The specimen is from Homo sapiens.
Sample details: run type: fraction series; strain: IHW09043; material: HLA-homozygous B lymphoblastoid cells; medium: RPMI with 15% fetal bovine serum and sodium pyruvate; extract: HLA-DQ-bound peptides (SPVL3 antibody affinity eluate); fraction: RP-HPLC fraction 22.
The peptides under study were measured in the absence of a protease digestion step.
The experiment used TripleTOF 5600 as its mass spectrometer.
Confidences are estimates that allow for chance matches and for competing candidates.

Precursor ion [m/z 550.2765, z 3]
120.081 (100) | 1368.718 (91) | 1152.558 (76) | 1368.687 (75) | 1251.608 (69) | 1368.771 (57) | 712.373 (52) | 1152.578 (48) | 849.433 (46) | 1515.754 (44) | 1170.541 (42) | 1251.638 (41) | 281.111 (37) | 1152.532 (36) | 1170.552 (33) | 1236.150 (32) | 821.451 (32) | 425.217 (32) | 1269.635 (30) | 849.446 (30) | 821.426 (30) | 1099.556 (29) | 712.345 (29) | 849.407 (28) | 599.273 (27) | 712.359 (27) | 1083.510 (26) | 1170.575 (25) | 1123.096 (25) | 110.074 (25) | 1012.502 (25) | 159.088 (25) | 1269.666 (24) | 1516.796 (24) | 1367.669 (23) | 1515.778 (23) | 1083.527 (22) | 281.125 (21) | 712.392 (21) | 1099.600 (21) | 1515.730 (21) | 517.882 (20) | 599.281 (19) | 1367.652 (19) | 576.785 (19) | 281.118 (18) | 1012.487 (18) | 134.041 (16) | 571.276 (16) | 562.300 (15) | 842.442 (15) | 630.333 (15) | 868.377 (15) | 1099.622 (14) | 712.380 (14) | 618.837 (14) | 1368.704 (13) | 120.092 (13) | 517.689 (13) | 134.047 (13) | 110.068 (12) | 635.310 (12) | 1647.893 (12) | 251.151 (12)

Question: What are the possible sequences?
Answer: SPREELHYASVVFD
ID confidence: 0.99
Runners-up: nothing close

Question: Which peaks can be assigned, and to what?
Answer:
* 110.074 = immonium H
* 120.081 = immonium F
* 134.047 = y1
* 281.111 = y2
* 425.217 = b7^2
* 576.785 = b10-H2O^2
* 599.281 = b5
* 635.310 = b11^2
* 712.359 = b6
* 821.426 = a7
* 849.433 = b7
* 1012.487 = b8
* 1083.527 = b9
* 1152.532 = b10-H2O
* 1170.552 = b10
* 1251.608 = b11-H2O
* 1269.635 = b11
* 1368.687 = b12
* 1515.754 = b13

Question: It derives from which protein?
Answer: CMRF35-like molecule 8 (CD300A, Q9UGN4), residues 260 to 273.

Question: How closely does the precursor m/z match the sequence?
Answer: Calculated m/z: 550.2704; error: +11.1 ppm.

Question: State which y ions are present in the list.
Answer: y1 and y2.